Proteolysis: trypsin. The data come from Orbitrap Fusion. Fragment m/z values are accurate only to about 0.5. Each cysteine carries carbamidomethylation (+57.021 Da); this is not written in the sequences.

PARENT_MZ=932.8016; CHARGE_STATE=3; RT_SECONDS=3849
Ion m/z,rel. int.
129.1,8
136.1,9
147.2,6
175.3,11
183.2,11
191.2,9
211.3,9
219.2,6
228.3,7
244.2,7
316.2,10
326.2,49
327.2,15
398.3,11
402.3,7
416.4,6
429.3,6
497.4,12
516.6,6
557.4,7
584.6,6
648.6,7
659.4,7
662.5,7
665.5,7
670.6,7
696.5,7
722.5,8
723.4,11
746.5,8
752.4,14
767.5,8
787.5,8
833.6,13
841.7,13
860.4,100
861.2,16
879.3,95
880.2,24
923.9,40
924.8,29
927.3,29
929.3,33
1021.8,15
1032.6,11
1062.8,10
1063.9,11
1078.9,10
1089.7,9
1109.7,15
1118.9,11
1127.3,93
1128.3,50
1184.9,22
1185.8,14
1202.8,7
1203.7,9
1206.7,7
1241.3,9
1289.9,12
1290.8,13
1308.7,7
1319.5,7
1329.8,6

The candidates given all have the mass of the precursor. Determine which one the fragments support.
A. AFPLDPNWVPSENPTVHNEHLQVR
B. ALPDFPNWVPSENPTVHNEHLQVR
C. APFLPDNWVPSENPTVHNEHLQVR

AFPLDPNWVPSENPTVHNEHLQVR, candidate A.

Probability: 99%
What each peak is: y1 175.3, y3 402.3, y8 1032.6, y11 1329.8, y11++ 665.5, y12++ 722.5, y15++ 879.3, y17++ 1021.8, y18++ 1078.9, y19++ 1127.3, y20++ 1184.9, y21++ 1241.3, y22++ 1289.9, y22+++ 860.4, b2 219.2, b3 316.2, b4 429.3, b15++ 833.6, y4-H2O 497.4, b11-H2O 1206.7, b19-H2O++ 1063.9, a2 191.2